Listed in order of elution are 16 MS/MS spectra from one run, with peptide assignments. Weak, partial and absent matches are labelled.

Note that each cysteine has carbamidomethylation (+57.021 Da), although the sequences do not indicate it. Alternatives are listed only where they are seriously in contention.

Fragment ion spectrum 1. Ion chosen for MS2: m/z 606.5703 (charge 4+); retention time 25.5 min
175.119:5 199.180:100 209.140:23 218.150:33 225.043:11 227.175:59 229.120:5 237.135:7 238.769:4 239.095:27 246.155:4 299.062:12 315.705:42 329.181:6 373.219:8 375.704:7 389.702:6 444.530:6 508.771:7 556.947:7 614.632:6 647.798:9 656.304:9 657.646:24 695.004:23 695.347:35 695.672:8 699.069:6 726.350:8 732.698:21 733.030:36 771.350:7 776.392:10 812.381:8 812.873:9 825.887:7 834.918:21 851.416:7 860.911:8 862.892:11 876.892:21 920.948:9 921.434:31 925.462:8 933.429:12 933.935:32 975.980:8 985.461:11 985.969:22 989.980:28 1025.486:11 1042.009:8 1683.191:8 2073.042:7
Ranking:
  LLIIEGDHERTEERAELAEAK isolated at M+1 (90%)
Elemental formula: C103H172N30O37 | Calculated monoisotopic mass: 2421.2500 Da
Annotated peaks: a2 = 199.180; y2 = 218.150; b2 = 227.175; y3-H2O = 329.181; y9++ = 508.771; y14+++ = 556.947; y18+++ = 695.004; b12-NH3++ = 695.347; y19+++ = 732.698; y19+++ isotope = 733.030; y14++ = 834.918; y16++ = 920.948; y17++ = 985.461; y17++ isotope = 985.969; y18++ = 1042.009

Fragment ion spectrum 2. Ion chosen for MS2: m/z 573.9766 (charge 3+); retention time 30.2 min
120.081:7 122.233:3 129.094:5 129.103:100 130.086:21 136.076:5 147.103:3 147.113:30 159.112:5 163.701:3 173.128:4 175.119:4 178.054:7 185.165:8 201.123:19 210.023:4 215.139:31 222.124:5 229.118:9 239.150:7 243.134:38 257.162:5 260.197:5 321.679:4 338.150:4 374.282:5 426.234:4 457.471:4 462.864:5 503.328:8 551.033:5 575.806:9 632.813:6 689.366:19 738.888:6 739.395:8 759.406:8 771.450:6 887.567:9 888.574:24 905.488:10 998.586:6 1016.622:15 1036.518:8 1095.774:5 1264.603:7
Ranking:
  IEVIDIMTDRNSGKK isolated at M+1 (90%)
Elemental formula: C72H127N21O25S | Calculated monoisotopic mass: 1717.9033 Da
Annotated peaks: y1-H2O = 129.103; y1-NH3 = 130.086; y1 = 147.113; a2 = 215.139; b2 = 243.134; y11++ = 632.813; y12++ = 689.366; y13++ = 738.888; y13++ isotope = 739.395; y8 = 905.488; y9 = 1036.518

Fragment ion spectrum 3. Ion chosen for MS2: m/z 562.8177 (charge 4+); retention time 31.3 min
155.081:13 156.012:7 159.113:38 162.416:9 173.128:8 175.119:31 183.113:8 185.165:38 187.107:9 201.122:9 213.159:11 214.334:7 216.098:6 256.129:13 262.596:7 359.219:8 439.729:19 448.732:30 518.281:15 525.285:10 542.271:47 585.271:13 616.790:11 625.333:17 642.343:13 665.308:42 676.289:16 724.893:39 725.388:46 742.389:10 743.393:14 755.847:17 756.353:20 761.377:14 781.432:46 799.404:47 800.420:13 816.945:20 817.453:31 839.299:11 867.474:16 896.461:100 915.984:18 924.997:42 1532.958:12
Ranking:
  VLSVNTALSIQAHPNRELAGR isolated at M+2 (90%)
Elemental formula: C96H164N32O30 | Calculated monoisotopic mass: 2245.2291 Da
Annotated peaks: y1 = 175.119; a2 = 185.165; b2 = 213.159; y9++ = 525.285; y13++ = 724.893; y13++ isotope = 725.388; y14++ = 781.432; y15++ = 816.945; y15++ isotope = 817.453; y16++ = 867.474; b17++ = 915.984

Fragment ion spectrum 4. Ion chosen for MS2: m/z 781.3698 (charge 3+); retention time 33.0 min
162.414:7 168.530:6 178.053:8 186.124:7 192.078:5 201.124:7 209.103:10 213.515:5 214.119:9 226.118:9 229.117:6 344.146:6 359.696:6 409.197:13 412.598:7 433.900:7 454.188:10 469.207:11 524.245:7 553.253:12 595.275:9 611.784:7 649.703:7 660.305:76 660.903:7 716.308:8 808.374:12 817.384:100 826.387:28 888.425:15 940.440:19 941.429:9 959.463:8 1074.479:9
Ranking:
  AHMNVSSVNVDLDAAPQQDMAK isolated at M+1 (90%)
Elemental formula: C96H157N29O35S2 | Calculated monoisotopic mass: 2340.0838 Da
Annotated peaks: internal-NV-CO = 186.124; y2-NH3 = 201.124; b2 = 209.103; internal-NV = 214.119; internal-PQ = 226.118; internal-DL = 229.117; internal-DLD = 344.146; y7++ = 409.197; b4 = 454.188; internal-PQQD = 469.207; b5 = 553.253; b8-H2O = 808.374; y7 = 817.384; b8 = 826.387; y8 = 888.425; b9 = 940.440; y9 = 959.463; y10 = 1074.479

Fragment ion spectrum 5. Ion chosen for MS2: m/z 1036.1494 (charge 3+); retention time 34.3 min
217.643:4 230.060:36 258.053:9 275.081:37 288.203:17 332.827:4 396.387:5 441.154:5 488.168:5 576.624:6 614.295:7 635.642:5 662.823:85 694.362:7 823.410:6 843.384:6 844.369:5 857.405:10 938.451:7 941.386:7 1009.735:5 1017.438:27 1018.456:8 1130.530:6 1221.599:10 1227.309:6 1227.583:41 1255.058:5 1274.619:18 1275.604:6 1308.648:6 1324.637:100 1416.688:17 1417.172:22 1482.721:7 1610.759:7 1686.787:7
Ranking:
  CNPSVGLICHNKDQGTPPICYNYEIR isolated at M+1 (90%)
Elemental formula: C132H205N39O42S3 | Calculated monoisotopic mass: 3104.4266 Da
Annotated peaks: b2-NH3 = 258.053; b2 = 275.081; y2 = 288.203; b4-H2O = 441.154; y9++ = 614.295; y10++ = 662.823; b8-H2O = 823.410; y7 = 1017.438; y8 = 1130.530; y9 = 1227.583; b22-NH3++ = 1255.058; y21++ = 1274.619; y10 = 1324.637; y13 = 1610.759

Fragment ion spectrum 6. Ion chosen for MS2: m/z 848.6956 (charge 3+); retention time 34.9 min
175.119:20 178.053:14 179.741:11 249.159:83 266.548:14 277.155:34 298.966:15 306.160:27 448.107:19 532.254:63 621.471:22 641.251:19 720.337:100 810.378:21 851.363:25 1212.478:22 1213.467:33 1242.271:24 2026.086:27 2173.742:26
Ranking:
  YLSIYKSNDMDGSGCMSTPEMR isolated at M+2 (85%)
Elemental formula: C104H164N28O38S4 | Calculated monoisotopic mass: 2541.0644 Da
Annotated peaks: y1 = 175.119; a2 = 249.159; b2 = 277.155; y2 = 306.160; y4 = 532.254; y6 = 720.337; y7 = 851.363; y11 = 1212.478

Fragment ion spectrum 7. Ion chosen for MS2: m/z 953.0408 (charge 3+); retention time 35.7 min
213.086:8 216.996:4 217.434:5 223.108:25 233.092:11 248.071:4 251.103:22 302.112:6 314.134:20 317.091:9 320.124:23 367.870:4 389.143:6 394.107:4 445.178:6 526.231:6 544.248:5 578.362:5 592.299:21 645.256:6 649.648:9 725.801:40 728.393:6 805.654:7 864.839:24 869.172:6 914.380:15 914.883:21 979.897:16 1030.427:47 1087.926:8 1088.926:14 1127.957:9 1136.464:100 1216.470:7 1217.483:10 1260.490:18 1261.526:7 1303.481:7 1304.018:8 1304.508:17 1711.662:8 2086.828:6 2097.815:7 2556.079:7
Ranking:
  YSSSCPDTMVYDYTMTSCDRTCR isolated at M+1 (90%)
Elemental formula: C114H174N32O44S5 | Calculated monoisotopic mass: 2855.0965 Da
Annotated peaks: internal-PD = 213.086; a2 = 223.108; b2-H2O = 233.092; internal-SC = 248.071; b2 = 251.103; internal-PDT = 314.134; b3-H2O = 320.124; internal-PDTM = 445.178; internal-PDTMV = 544.248; y4 = 592.299; y11++ = 725.801; y13++ = 864.839; y14++ = 914.380; y14++ isotope = 914.883; y15++ = 979.897; y16++ = 1030.427; y17++ = 1087.926; y18-NH3++ = 1127.957; y18++ = 1136.464; y19++ = 1216.470; y13-NH3 = 1711.662

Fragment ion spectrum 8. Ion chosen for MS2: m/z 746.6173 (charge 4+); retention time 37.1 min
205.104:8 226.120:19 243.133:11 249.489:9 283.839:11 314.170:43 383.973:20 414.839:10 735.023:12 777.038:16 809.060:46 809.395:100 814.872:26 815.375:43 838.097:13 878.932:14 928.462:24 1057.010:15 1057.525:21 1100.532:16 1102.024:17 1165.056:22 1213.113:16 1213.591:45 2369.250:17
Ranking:
  IAELMPGASGAEVKGVCTESGMYALRER isolated at M+1 (90%)
Elemental formula: C125H208N36O42S3 | Calculated monoisotopic mass: 2981.4409 Da
Annotated peaks: internal-PGA = 226.120; b3 = 314.170; y23+++ = 809.060; y23+++ isotope = 809.395; y14++ = 814.872; y14++ isotope = 815.375; y15++ = 878.932; y16++ = 928.462; y19++ = 1057.010; y20++ = 1100.532

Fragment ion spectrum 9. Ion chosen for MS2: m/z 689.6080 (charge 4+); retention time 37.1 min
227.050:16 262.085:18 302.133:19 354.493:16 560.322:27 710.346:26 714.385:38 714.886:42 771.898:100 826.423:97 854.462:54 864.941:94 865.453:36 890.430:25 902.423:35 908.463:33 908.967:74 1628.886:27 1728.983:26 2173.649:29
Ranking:
  FHQNSLVISSVDIQSVEPVDQRTR isolated at M+1 (90%)
Elemental formula: C118H192N36O40 | Calculated monoisotopic mass: 2753.4097 Da
Annotated peaks: internal-SVD = 302.133; y4 = 560.322; y12++ = 714.385; y12++ isotope = 714.886; y13++ = 771.898; b7 = 826.423; y15++ = 864.941; y16++ = 908.463; y16++ isotope = 908.967

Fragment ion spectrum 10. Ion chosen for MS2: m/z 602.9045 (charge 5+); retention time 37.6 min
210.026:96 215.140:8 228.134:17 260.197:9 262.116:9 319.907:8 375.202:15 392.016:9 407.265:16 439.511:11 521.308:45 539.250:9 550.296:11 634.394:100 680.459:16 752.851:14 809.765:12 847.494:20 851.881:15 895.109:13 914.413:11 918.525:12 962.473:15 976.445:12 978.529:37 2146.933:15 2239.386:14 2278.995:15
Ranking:
  AIEPELRDSSEVHTHDSSTNGLINFLK isolated at M+1 (60%)
Annotated peaks: y2 = 260.197; internal-INF = 375.202; y3 = 407.265; y4 = 521.308; y5 = 634.394

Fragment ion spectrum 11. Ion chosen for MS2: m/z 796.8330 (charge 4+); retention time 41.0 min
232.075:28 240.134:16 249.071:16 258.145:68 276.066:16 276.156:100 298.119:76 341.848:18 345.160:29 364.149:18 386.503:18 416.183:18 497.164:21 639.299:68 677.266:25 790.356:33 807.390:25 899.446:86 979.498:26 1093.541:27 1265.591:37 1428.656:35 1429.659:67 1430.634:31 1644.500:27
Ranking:
  WQCTNKECDGMCAIYGDGHFITFDEK isolated at M+2 (55%)
Annotated peaks: internal-CA = 232.075; y2-H2O = 258.145; internal-CD = 276.066; y2 = 276.156; b2-NH3 = 298.119; internal-CAI = 345.160; internal-TFD = 364.149; y5 = 639.299; y7 = 899.446; y9 = 1093.541; y11 = 1265.591; y12 = 1428.656; y12 isotope = 1429.659

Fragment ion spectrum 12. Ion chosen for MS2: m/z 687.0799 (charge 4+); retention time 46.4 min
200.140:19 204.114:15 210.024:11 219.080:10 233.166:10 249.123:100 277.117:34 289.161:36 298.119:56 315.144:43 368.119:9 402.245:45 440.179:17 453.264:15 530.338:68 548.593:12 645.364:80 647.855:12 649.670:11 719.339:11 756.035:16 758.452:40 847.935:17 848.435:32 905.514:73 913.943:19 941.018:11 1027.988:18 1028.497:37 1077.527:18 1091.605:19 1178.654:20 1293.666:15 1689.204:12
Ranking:
  FEWQVNDMSDAKDSSVFIDKLGGR isolated at M+1 (99%)
Elemental formula: C120H182N32O40S | Calculated monoisotopic mass: 2743.2912 Da
Annotated peaks: internal-AK = 200.140; internal-MS = 219.080; a2 = 249.123; b2 = 277.117; y3 = 289.161; internal-WQ = 315.144; y4 = 402.245; y8++ = 453.264; y5 = 530.338; y6 = 645.364; y7 = 758.452; y16++ = 847.935; y16++ isotope = 848.435; y8 = 905.514; y19++ = 1027.988; y19++ isotope = 1028.497; y20++ = 1077.527; y10 = 1091.605; y11 = 1178.654; y12 = 1293.666

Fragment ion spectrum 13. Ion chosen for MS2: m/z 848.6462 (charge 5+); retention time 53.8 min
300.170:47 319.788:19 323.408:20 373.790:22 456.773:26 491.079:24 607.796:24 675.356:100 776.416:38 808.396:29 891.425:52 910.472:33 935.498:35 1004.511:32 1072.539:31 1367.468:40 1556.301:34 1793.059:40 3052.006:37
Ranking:
  LWQIAAEAKVFNDPIHGHIEMHPLLVCIIDTPQFQR isolated at M+2 (55%)
Annotated peaks: b2 = 300.170; y5 = 675.356; y6 = 776.416; y7 = 891.425; y15-NH3++ = 910.472; y8 = 1004.511

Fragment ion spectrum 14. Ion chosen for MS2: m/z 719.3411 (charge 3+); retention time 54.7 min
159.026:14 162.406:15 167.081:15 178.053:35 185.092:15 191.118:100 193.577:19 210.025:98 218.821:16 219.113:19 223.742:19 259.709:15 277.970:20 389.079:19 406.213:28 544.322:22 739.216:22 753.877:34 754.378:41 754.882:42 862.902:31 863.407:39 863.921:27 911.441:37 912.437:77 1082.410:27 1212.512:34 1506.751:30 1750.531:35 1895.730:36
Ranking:
  AFDPSMPMTMRELLEMGAK isolated at M+1 (90%)
Elemental formula: C92H151N23O28S4 | Calculated monoisotopic mass: 2153.9982 Da
Annotated peaks: a2 = 191.118; b2 = 219.113; y4 = 406.213; y13++ = 753.877; y13++ isotope = 754.378; y13++ 2nd isotope = 754.882; y16++ = 911.441; y13 = 1506.751

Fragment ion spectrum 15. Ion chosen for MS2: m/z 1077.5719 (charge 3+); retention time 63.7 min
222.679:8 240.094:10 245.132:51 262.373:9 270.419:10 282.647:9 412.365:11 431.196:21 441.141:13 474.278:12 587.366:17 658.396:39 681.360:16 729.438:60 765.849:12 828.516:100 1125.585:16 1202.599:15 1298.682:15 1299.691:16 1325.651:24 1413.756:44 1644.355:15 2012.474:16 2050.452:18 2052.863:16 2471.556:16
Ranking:
  MLADPTGEFTKAVDLLLDNDQIVAALGNKR isolated at M+2 (90%)
Elemental formula: C141H234N38O46S | Calculated monoisotopic mass: 3227.6860 Da
Annotated peaks: b2 = 245.132; b4 = 431.196; y4 = 474.278; y5 = 587.366; y6 = 658.396; y7 = 729.438; y8 = 828.516; y13 = 1413.756

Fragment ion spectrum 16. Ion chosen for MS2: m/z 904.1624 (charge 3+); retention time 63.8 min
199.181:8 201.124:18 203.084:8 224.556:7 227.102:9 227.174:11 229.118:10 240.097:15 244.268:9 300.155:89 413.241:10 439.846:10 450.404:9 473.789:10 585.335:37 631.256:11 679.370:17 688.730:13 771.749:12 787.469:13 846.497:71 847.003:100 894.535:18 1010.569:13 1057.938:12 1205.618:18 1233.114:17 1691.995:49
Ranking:
  ALDLFSDNAAPPELLEILNADVLKK isolated at M+1 (60%)
Annotated peaks: b3 = 300.155; b4 = 413.241; internal-PPELLE = 679.370; y7 = 787.469; y15++ = 846.497; y15++ isotope = 847.003; y15 = 1691.995

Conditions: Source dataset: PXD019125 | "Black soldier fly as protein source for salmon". In terms of species, the sample is from Salmo salar. The study tested how diets with graded levels of black soldier fly larvae meal or paste, replacing part of the protein of a fishmeal and plant protein control diet, affect gut health, immune response and the skin mucus proteome of pre-smolt Atlantic salmon. Seven diets (two controls, three larvae meal levels, two larvae paste levels) were fed to triplicate tanks for seven weeks, and skin mucus from three fish per diet was analysed by label-free proteomics. The sample: material: skin mucus; time: 7 weeks of feeding. Protease used: trypsin. Recorded with HCD fragmentation (instrument: Q Exactive).